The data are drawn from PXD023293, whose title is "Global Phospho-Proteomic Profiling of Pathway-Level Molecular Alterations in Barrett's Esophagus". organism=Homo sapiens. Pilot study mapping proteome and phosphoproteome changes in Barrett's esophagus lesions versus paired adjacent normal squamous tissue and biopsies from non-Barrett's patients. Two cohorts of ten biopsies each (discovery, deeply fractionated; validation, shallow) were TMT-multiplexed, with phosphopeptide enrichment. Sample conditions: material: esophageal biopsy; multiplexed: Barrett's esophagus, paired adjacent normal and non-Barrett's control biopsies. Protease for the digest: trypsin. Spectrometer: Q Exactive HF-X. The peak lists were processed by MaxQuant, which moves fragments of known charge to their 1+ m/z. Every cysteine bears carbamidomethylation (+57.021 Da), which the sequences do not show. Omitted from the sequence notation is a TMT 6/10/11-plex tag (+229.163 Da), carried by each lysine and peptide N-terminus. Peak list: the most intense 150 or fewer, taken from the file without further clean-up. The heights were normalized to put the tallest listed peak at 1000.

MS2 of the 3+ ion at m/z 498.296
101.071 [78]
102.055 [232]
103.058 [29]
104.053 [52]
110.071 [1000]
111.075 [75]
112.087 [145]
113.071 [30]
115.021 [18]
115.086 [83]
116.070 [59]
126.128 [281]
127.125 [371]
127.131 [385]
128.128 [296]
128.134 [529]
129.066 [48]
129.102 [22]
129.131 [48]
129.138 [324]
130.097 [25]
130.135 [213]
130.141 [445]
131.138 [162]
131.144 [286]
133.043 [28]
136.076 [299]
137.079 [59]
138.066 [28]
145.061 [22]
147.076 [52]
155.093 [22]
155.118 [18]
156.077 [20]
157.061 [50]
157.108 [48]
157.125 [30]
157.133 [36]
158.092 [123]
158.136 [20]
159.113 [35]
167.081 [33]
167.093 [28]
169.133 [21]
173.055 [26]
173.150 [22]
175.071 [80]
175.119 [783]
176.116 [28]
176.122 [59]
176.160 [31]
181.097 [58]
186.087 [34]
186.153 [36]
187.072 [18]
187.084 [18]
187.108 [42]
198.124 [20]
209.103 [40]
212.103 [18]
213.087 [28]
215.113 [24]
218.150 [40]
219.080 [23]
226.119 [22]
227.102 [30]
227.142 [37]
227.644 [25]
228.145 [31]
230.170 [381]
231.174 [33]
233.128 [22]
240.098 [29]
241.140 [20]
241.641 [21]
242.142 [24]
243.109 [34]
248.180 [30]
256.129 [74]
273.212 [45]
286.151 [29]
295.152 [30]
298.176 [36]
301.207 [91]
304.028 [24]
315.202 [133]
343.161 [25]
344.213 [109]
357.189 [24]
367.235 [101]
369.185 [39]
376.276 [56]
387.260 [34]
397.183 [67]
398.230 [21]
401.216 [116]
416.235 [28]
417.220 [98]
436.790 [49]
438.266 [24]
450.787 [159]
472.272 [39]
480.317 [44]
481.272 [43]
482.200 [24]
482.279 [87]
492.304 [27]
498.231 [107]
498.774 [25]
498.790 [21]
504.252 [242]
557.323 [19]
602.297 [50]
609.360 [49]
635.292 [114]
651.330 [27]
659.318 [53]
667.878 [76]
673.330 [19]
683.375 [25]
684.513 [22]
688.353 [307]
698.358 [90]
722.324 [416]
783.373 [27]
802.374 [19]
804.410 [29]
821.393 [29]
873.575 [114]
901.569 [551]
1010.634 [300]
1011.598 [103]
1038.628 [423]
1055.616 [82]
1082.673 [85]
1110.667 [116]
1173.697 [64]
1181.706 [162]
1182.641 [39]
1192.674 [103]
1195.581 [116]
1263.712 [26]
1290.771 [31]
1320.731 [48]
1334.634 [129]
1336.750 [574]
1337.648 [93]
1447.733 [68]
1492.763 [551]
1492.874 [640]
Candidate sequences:
* AHKSEVAHR - 99%
Elemental formula: C59[13C]8H111N19[15N]2O17
Calculated monoisotopic mass: 1491.8676 Da
Explained intensity: 49%
Protein match: Albumin (ALB, P02768)
Position in protein: 26-34
Neutral mass: 1491.866 Da
Peptide ends: one end was not made by the enzyme
Order not fixed by the main ion series: S4-E5
Fragment matches: 175.12 y(1)+ | 482.28 y(4)+ | 698.36 y(6)+ | 1055.62 y(7)+ | 1192.67 y(8)+ | 398.23 y(8)+++ | 301.21 b(1)+ | 438.27 b(2)+ | 1011.60 b(5)+ | 1110.67 b(6)+ | 1181.71 b(7)+ | 157.11 y(1)-H2O+ | 158.09 y(1)-NH3+ | 295.15 y(2)-NH3+ | 273.21 a(1)+ | 1082.67 a(6)+ | 1492.87 precursor+ | 102.06 E immonium | 110.07 H immonium | 112.09 R-NH3 immonium | 230.17 whole tag | 126.13 tag reporter | 127.13 tag reporter | 127.13 tag reporter | 128.13 tag reporter | 128.13 tag reporter | 129.13 tag reporter | 129.14 tag reporter | 130.14 tag reporter | 130.14 tag reporter | 131.14 tag reporter | 131.14 tag reporter | 103.06 E immonium isotope | 111.08 H immonium isotope | 176.12 y(1)+ isotope | 231.17 whole tag isotope